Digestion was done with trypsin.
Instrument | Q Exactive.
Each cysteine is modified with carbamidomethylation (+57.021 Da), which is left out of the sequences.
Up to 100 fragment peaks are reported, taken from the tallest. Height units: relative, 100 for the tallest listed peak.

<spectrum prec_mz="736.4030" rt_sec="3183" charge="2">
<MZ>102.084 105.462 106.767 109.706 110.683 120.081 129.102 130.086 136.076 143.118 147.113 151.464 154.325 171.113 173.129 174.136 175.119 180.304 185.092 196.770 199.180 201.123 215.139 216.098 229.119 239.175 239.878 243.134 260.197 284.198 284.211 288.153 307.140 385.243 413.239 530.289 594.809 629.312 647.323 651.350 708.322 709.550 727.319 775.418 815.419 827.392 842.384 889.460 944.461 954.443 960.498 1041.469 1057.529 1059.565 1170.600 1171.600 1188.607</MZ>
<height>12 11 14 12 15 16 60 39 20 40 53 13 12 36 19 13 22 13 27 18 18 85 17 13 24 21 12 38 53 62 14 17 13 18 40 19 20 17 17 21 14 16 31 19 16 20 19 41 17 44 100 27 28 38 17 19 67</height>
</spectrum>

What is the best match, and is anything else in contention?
{"GLIEVANKEEELK": "very high, 99%"}

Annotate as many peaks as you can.
129.102 y1-18, 130.086 y1-17, 143.118 a2, 147.113 y1, 171.113 b2, 201.123 EV-28 internal, 215.139 IE-28 internal, 229.119 EV internal, 243.134 IE internal, 260.197 y2, 284.198 b3, 385.243 a4, 413.239 b4, 530.289 y9(2+), 594.809 y10(2+), 629.312 y5-18, 647.323 y5, 651.350 y11(2+), 775.418 y6, 889.460 y7, 960.498 y8, 1059.565 y9, 1170.600 y10-18, 1171.600 y10-18 isotope, 1188.607 y10

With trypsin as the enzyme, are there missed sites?
The number of missed sites is 1: after K8.

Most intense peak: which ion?
m/z 960.498 is identified as y8, representing the last 8 residues (ANKEEELK), charge 1+.

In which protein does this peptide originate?
Kinectin 1 (ktn1, A0A8C4E2Z8), residues 748 to 760.